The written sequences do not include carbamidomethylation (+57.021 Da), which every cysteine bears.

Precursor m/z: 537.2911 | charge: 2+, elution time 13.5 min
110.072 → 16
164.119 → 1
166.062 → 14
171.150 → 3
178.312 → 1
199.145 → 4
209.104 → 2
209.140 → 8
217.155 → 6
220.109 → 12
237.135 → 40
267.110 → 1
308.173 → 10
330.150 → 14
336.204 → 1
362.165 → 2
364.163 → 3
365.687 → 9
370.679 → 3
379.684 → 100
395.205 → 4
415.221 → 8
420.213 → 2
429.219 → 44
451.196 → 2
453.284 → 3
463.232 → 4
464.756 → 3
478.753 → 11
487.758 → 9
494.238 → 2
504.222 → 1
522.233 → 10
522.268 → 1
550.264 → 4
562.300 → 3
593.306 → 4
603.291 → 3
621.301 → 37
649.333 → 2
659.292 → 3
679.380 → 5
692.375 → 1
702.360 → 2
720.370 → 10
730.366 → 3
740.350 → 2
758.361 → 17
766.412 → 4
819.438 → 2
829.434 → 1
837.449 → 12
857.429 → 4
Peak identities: 217.155 y2 +VV | 453.284 y4 +HV | 679.380 y6 +PE | 766.412 y7 +S | 837.449 y8 +A | 487.758 y9^2+ +H | 237.135 b2 +VH | 308.173 b3 +A | 395.205 b4 +S | 621.301 b6 +PE | 758.361 b7 +H | 379.684 b7^2+ | 857.429 b8 +V | 429.219 b8^2+ | 478.753 b9^2+ +V | 199.145 y2-H2O | 819.438 y8-H2O | 603.291 b6-H2O | 740.350 b7-H2O | 370.679 b7-H2O^2+ | 420.213 b8-H2O^2+ | 209.140 a2 | 593.306 a6 | 730.366 a7 | 829.434 a8 | 209.104 int(HA) | 267.110 int(EH) | 336.204 int(HVV) | 364.163 int(PEH) | 451.196 int(SPEH) | 463.232 int(PEHV) | 562.300 int(PEHVV) | 110.072 imm(H)
Peptide call: VHASPEHVVV
ID confidence: 99%
Runners-up: none
Elemental formula: C48H76N14O14
Theoretical neutral mass: 1072.5665 Da
Matched intensity: 78%
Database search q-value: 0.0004
Precursor neutral mass: 1072.568 Da
Peptide ends: one end was not made by the enzyme

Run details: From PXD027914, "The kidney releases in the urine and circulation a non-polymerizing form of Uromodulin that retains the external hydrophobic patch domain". Organism: Homo sapiens. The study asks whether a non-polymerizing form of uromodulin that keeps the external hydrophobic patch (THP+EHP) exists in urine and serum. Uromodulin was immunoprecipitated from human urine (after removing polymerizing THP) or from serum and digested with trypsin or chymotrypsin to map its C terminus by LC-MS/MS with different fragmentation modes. Sample conditions: method: Orbitrap Fusion Lumos, chymotrypsin digest, EThcD. The digesting enzyme was chymotrypsin. Acquired with HCD fragmentation.